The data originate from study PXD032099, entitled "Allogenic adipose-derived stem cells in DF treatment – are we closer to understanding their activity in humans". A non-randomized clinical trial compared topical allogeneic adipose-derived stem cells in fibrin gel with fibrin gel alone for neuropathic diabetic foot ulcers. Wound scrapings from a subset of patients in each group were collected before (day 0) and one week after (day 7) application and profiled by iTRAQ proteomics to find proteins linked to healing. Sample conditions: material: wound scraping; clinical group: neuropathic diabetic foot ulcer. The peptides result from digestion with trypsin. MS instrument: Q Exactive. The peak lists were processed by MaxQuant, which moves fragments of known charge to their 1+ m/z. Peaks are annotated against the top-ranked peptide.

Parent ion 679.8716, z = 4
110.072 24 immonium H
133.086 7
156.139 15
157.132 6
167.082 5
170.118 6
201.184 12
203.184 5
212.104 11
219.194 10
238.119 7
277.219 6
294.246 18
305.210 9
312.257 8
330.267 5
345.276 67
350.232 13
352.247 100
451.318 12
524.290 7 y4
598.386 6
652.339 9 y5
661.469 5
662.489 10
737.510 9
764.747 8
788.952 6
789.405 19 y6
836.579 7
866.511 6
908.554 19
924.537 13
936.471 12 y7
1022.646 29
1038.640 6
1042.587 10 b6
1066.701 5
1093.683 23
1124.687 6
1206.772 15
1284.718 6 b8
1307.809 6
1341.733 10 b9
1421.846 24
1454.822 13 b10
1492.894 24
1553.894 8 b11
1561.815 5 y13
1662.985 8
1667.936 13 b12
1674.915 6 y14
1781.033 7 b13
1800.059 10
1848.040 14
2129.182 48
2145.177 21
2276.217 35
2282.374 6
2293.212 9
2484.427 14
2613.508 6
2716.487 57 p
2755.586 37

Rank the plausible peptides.
TK[+304.2054]LEEHLEGIVNIFHQYSVR (prob. 99%)

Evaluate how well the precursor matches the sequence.
The computed m/z is 679.8736; the error is therefore -2.9 ppm.

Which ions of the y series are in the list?
y4, y5, y6, y7, y13 and y14.

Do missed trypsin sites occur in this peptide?
1 missed: after K2.